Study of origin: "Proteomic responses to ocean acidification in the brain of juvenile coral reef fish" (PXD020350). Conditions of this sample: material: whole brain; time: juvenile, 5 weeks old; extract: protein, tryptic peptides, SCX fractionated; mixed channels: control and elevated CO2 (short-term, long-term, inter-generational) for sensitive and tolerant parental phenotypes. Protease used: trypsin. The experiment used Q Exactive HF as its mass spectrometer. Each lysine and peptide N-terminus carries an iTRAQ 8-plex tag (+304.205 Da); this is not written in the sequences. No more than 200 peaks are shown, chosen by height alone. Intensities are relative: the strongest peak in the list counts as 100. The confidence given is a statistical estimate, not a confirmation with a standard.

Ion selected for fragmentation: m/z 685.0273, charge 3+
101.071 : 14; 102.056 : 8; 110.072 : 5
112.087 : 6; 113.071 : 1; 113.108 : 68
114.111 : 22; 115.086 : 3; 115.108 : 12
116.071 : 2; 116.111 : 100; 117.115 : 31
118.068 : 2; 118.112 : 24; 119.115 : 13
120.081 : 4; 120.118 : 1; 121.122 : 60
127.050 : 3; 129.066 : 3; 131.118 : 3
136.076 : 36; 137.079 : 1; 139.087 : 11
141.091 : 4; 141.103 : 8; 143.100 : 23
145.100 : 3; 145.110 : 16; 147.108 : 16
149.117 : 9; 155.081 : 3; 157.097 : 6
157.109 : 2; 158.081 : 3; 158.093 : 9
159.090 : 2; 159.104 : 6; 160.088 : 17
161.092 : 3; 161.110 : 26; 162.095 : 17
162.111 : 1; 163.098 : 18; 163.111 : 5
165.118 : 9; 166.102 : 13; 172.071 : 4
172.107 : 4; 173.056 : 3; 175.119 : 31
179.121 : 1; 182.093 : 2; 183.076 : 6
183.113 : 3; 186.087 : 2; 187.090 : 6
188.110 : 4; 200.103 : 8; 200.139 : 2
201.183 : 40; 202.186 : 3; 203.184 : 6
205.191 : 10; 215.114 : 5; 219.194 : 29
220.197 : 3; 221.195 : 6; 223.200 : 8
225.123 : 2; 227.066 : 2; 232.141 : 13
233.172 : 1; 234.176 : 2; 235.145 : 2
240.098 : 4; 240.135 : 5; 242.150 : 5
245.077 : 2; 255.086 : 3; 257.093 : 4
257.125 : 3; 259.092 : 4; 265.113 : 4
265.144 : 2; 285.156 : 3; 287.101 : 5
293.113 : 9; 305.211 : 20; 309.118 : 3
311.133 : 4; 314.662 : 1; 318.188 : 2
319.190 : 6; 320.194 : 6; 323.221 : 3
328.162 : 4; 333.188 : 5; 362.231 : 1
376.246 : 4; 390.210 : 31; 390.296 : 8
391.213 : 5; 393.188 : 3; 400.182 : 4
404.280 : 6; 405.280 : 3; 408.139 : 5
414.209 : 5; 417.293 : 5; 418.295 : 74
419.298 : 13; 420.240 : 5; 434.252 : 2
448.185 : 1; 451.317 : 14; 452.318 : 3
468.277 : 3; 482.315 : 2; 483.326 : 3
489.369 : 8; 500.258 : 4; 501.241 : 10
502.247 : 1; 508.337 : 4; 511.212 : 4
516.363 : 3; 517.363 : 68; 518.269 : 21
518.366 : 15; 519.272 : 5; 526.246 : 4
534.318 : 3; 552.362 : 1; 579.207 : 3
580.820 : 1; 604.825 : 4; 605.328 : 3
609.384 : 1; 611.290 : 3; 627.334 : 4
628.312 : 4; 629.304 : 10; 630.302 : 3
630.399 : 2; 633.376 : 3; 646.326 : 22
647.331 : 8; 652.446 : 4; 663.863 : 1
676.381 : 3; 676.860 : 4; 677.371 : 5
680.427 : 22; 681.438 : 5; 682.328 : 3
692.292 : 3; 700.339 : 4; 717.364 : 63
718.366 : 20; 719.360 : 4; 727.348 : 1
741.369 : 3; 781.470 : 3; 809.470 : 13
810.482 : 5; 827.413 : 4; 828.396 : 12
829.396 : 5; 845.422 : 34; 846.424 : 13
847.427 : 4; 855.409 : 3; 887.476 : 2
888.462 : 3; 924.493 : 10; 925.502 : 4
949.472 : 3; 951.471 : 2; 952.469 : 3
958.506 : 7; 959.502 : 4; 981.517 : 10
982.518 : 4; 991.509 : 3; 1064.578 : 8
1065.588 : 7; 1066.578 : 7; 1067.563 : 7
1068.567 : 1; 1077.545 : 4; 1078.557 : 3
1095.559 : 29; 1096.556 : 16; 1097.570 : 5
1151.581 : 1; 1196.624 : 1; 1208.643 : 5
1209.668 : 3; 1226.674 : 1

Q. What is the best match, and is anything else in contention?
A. LVYEDGNLQAQQGTGR - 0.99

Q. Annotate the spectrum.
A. 116.111 [reporter ion], 418.295 [b1], 517.363 [b2], 113.108 [reporter ion], 717.364 [y7], 121.122 [reporter ion], 136.076 [immonium Y], 845.422 [y8], 175.119 [y1], 390.210 [y4], 117.115 [reporter ion], 1095.559 [b7], 118.112 [reporter ion], 646.326 [y6], 114.111 [reporter ion], 680.427 [b3], 518.269 [y5], 718.366 [y7+i], 305.211 [cleaved tag], 1096.556 [b7+i], 518.366 [b2+i], 101.071 [immonium Q], 809.470 [b4], 846.424 [y8+i], 119.115 [reporter ion], 419.298 [b1+i], 232.141 [y2], 115.108 [reporter ion], 828.396 [y8-NH3], 924.493 [b5], 629.304 [y6-NH3], 981.517 [b6], 501.241 [y5-NH3], 293.113 [int(YE)], 158.093 [y1-NH3], 647.331 [y6+i], 200.103 [int(QA)], 390.296 [a1], 489.369 [a2], 102.056 [immonium E], 1067.563 [a7], 958.506 [y9], 112.087 [immonium R-NH3], 391.213 [y4+i], 519.272 [y5+i], 242.150 [int(LQ)], 829.396 [y8-NH3+i], 333.188 [y3], 215.114 [y2-NH3], 287.101 [int(DGN)], 1208.643 [b8], 408.139 [int(YED)], 414.209 [y8-H2O(2+)], 925.502 [b5+i], 827.413 [y8-H2O], 628.312 [y6-H2O], 172.107 [int(QA-CO)], 400.182 [int(DGNL)], 700.339 [y7-NH3], 982.518 [b6+i], 172.071 [int(GN)], 959.502 [y9+i], 847.427 [y8+2i], 328.162 [int(QAQ)], 500.258 [y5-H2O], 1077.545 [b7-H2O], 173.056 [int(DG)], 1078.557 [b7-H2O+i], 285.156 [int(GNL)], 630.302 [y6-NH3+i], 781.470 [a4], 257.125 [int(QQ)], 186.087 [int(QG)], 227.066 [int(ED-H2O)], 157.109 [y1-H2O], 245.077 [int(ED)], 120.118 [reporter ion], 314.662 [y6-H2O(2+)], 1068.567 [a7+i], 502.247 [y5-NH3+i], 137.079 [immonium Y+i]

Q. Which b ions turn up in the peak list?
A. b1, b2, b3, b4, b5, b6, b7 and b8.

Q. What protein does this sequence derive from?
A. Dihydropyrimidinase-related protein 1 (A0A3Q1FPB6), residues 556 to 571 (shared; other genes: 1).

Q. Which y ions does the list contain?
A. y1, y2, y3, y4, y5, y6, y7, y8 and y9.

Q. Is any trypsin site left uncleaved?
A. It has none.